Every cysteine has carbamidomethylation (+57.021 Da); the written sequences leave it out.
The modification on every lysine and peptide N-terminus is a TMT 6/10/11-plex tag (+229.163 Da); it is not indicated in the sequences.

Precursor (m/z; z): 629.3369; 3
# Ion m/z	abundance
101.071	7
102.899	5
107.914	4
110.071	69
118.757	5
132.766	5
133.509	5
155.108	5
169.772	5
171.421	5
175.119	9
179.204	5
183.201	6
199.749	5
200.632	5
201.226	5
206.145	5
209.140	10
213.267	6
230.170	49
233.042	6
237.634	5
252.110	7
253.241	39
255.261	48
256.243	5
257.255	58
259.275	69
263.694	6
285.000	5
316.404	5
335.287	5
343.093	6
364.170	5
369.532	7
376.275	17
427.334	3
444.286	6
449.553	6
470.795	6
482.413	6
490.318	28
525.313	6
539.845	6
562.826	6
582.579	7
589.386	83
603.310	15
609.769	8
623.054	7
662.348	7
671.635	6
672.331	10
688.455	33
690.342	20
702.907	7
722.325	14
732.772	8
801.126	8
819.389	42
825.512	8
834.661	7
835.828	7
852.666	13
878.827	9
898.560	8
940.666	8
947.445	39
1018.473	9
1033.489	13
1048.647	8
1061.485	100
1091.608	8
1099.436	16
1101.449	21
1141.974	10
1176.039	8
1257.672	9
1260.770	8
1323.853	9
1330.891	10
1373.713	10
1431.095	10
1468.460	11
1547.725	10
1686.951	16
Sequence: VCGGSEQNHVVNK (99%)
Elemental formula: C73[13C]8H134N22[15N]2O25S
Theoretical neutral mass: 1884.9882 Da
Error: +0.4 ppm
Matched intensity: 43%
Backbone bonds with an ion: 9 of 12
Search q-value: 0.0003
Species: Mytilus galloprovincialis
Neutral mass: 1884.989 Da
Stretches of unproven order: V1-G4
Ions assigned: {"Imm-Q": 101.071, "Imm-H": 110.071, "intact tag": 230.170, "y1": 376.275, "y2": 490.318, "y3": 589.386, "b4": 603.310, "y10-NH3²⁺": 662.348, "b5-H2O": 672.331, "y4": 688.455, "b5": 690.342, "b6": 819.389, "y5": 825.512, "b7": 947.445, "a8": 1033.489, "b8": 1061.485}

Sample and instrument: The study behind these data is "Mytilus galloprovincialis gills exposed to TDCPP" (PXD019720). The sample analysed here came from Mytilus galloprovincialis. Sample conditions: run type: fraction series; material: gills; mixed conditions: control, solvent control (acetone) and TDCPP 10 µg/L at 7 and 28 days; extract: high pH reversed-phase peptide fraction; fraction: fraction 6. Proteins were digested with trypsin. Tandem mass spectra were obtained on LTQ Orbitrap Elite.